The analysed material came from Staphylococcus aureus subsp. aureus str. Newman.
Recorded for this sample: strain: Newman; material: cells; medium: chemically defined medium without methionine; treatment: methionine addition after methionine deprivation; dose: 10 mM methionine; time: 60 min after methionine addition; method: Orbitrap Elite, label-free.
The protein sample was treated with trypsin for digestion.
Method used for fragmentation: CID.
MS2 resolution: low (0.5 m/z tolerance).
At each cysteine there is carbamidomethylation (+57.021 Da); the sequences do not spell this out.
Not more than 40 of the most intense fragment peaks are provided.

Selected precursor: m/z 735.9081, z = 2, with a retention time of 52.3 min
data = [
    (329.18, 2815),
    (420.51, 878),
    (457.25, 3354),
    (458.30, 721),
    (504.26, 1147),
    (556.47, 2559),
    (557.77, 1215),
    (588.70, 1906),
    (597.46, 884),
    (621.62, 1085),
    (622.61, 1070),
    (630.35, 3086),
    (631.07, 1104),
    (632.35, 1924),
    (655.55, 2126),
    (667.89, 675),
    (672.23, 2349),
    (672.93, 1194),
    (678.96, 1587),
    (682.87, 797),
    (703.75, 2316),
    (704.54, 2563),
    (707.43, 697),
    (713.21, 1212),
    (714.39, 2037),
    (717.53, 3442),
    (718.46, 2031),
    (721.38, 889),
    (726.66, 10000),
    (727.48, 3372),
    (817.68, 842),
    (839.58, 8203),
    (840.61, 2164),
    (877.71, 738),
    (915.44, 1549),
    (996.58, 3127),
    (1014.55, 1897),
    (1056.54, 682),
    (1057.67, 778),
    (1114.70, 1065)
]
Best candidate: GAVEGW[+31.9898]IAVVKPGR - fairly confident
Calculated monoisotopic mass: 1469.7991 Da
Mass error: +1.8 ppm
Matched intensity: 46%
Bond coverage: 9 of 13
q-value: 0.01
Source protein: Large ribosomal subunit protein uL16 (rplP, A6QJ85)
Position in protein: 88-101
Measured neutral mass: 1469.802 Da
Order not shown by the fragments: V3-E4, I7-A8, P12-R14
What each peak is: y3 (329.18), y8++ (420.51), y4 (457.25), y4 isotope (458.30), y5 (556.47), y10++ (557.77), b6 (632.35), y6 (655.55), y12++ (672.23), y13++ (707.43), y8 (839.58), y8 isotope (840.61), b9 (915.44), b10-H2O (996.58), b10 (1014.55), y9 (1057.67), y10 (1114.70)